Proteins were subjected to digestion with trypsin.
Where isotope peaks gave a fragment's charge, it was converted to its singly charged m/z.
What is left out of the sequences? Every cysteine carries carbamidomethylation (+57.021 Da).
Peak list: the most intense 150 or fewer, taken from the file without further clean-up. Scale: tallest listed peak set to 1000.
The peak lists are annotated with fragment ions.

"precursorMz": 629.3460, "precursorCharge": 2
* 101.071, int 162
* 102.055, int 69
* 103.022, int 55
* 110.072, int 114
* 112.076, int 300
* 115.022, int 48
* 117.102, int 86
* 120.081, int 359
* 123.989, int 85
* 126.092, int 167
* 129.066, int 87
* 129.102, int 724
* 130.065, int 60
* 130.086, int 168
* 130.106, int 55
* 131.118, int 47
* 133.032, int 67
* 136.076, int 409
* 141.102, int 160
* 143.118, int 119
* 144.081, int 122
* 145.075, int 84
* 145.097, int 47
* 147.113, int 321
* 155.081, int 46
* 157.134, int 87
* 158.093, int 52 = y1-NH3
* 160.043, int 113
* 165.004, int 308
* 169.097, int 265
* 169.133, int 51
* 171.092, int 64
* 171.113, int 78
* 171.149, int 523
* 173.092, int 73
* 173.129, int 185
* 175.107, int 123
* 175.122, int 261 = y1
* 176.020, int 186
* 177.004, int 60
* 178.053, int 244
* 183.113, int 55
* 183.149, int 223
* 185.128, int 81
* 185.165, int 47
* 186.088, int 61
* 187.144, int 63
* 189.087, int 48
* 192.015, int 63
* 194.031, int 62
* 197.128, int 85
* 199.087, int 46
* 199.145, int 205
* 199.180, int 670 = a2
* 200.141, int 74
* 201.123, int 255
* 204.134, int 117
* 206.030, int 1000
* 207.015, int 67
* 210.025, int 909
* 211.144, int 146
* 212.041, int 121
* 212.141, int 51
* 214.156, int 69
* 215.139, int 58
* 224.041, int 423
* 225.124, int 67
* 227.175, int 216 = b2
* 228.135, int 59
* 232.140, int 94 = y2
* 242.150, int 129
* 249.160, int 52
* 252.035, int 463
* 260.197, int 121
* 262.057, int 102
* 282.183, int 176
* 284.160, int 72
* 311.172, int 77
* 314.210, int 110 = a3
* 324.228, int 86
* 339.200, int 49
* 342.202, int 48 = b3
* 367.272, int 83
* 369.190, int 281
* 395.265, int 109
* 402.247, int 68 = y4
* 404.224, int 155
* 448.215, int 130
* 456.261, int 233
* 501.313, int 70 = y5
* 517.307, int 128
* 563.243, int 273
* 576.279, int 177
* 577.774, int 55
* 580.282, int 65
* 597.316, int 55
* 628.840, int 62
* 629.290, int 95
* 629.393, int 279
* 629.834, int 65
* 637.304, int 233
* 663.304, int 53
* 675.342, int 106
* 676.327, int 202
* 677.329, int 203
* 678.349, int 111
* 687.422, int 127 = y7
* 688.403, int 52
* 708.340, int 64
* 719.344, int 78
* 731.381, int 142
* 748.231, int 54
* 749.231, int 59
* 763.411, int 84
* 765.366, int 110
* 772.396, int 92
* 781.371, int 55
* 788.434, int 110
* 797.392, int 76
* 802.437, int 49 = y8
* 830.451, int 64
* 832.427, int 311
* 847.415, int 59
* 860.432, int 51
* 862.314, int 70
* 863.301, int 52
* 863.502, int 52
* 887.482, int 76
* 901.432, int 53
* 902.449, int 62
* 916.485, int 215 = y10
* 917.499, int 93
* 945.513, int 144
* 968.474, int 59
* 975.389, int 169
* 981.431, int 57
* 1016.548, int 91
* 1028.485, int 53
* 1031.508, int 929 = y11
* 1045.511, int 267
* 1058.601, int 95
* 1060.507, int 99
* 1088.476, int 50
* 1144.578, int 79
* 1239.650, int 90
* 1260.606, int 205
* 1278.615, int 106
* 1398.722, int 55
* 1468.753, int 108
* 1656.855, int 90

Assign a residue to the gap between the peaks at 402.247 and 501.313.
A residue mass of 99.068, that of valine (V), matches the observed gap of 99.066.

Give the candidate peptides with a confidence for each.
LIDGGDSVVAVGR
Match confidence: 0.99

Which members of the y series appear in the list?
y1, y2, y4, y5, y7, y8, y10 and y11.

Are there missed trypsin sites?
None.

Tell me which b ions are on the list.
b2 and b3.